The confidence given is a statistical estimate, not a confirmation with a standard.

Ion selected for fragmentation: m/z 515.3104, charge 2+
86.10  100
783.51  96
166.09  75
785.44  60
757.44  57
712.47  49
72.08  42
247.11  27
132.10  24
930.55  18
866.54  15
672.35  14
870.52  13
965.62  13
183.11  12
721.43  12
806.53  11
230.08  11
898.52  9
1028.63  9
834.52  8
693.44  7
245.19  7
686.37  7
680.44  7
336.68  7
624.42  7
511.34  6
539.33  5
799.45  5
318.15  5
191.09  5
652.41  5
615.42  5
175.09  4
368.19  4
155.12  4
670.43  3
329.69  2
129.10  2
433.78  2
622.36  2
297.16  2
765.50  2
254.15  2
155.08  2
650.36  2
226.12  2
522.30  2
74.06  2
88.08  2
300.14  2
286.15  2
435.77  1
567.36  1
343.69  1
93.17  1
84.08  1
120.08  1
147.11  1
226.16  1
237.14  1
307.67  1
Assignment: VM[Oxidation]APRTLLL [firm]
Molecular formula: C46H84N12O12S
Precursor mass error: +1.0 ppm
Intensity explained: 71%
Cleavages seen: 8 of 8
Source protein: HLA class I histocompatibility antigen, A alpha chain (HLA-A, P04439)
Precursor neutral mass: 1028.606 Da
Order not shown by the fragments: none
Peak assignments:
72.08 → immonium V
74.06 → immonium T
86.10 → immonium L/I
132.10 → y1
183.11 → b2-CH4SO
245.19 → y2
247.11 → b2
254.15 → b3-CH4SO
286.15 → b5^2
300.14 → b3-H2O
318.15 → b3
336.68 → b6^2
615.42 → y5
672.35 → b6
712.47 → y6
721.43 → b7-CH4SO
757.44 → a7
765.50 → y7-H2O
783.51 → y7
785.44 → b7
834.52 → b8-CH4SO
866.54 → y8-CH4SO
898.52 → b8
930.55 → y8

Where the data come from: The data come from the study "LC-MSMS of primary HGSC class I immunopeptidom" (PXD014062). The sample was taken from Homo sapiens. The sample: material: ovarian tumor tissue; clinical group: high-grade serous ovarian carcinoma; extract: MHC class I immunoprecipitated peptides (W6/32). The samples were not digested with a protease. Measurements were performed with Q Exactive HF as the instrument.